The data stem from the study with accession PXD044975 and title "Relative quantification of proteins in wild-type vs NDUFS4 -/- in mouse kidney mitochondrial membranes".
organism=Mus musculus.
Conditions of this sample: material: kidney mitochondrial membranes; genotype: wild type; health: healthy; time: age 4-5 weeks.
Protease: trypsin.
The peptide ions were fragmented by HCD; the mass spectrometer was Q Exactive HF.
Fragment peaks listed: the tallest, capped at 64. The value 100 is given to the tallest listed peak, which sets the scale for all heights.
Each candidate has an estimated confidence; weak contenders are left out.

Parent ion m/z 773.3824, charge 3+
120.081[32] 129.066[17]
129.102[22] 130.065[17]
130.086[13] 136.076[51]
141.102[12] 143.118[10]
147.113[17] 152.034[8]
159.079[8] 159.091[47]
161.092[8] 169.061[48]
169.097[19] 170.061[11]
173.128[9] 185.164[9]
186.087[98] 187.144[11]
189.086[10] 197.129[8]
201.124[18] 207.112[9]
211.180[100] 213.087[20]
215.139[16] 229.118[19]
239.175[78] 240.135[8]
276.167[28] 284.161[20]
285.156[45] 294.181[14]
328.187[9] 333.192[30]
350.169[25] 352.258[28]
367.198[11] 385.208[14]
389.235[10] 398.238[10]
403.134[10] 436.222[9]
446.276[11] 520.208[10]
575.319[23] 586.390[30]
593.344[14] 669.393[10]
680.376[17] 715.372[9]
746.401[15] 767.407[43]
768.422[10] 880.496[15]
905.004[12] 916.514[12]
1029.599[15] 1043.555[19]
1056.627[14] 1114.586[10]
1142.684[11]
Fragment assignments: [(147.113, "y(1) +K"), (333.192, "y(2) +W"), (446.276, "y(3) +L"), (593.344, "y(4) +F"), (680.376, "y(5) +S"), (767.407, "y(6) +S"), (880.496, "y(7) +L"), (1043.555, "y(8) +Y"), (1114.586, "y(9) +A"), (186.087, "b(2) +GQ"), (285.156, "b(3) +V"), (398.238, "b(4) +I"), (129.102, "y(1)-H2O"), (130.086, "y(1)-NH3"), (169.061, "b(2)-NH3"), (328.187, "VID internal"), (120.081, "imm. F"), (136.076, "imm. Y"), (159.091, "imm. W")]
Likeliest peptide: GQVIDSSMVEGTAYLSSFLWK (firm, 99%)
Modified residues: none; Molecular formula: C105H160N24O33S; Theoretical neutral mass: 2317.1300 Da; Explained intensity: 42%; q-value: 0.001; Organism: Mus musculus; Order not fixed by the main ion series: G1-Q2, D5-T12
Another precursor seems to contribute: TSLTLLDLIWLEK [z=2] - b(2) 189.086, y(4) 575.319, y(7) 916.514, y(8) 1029.599, y(9) 1142.684